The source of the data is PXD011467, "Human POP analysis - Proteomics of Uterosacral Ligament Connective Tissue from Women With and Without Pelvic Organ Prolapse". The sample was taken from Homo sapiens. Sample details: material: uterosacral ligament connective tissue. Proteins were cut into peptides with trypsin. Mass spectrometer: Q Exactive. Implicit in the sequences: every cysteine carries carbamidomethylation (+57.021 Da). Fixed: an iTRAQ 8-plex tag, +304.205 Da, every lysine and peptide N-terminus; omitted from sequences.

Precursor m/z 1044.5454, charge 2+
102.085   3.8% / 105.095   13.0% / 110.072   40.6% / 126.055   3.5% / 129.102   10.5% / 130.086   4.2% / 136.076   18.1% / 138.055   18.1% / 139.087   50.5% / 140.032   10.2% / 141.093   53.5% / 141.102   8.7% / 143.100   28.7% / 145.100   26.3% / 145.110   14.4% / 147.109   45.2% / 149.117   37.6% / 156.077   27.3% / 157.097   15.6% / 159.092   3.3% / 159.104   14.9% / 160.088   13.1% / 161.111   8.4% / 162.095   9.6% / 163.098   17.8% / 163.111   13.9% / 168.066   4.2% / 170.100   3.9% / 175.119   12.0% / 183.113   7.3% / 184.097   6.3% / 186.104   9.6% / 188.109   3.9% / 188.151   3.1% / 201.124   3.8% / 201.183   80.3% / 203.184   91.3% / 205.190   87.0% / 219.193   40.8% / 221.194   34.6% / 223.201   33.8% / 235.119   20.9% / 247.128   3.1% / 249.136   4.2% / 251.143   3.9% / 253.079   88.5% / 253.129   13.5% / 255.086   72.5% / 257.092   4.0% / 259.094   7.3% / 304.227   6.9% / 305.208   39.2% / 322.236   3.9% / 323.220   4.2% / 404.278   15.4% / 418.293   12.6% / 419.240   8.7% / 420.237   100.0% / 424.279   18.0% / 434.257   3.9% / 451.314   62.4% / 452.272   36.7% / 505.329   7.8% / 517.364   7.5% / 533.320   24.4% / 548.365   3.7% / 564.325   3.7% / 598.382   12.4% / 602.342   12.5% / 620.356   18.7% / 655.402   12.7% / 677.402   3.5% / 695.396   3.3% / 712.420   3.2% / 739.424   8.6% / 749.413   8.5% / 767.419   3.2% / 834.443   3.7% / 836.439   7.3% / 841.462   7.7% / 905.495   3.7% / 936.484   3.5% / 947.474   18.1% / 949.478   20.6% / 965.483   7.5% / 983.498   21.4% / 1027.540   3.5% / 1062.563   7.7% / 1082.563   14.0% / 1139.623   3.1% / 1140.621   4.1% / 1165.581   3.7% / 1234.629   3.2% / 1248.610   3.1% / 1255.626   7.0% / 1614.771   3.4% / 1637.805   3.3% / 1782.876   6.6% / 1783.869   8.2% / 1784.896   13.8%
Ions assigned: 136.076 (Y immonium), 305.208 (tag ion), 420.237 (b1), 451.314 (y1), 505.329 (a2), 533.320 (b2), 598.382 (y2), 602.342 (b3-18), 620.356 (b3), 655.402 (y3), 739.424 (a4), 749.413 (b4-18), 767.419 (b4), 836.439 (b5-18), 905.495 (y5), 965.483 (b6-18), 983.498 (b6), 1082.563 (b7), 1165.581 (b8-18), 1637.805 (b12)
Candidates, best first: {"DLSFSEVTSYGFK": 0.90}
Modified residues: only the fixed ones; Formula: C82[13C]14H146N20[15N]2O29; Calculated monoisotopic mass: 2087.1036 Da; Precursor error: -13.1 ppm; Explained intensity: 22%; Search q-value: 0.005; Protein: Collagen alpha-1(XII) chain (COL12A1, Q99715); Protein positions: 637-649; Taxon: Homo sapiens; Measured neutral mass: 2087.076 Da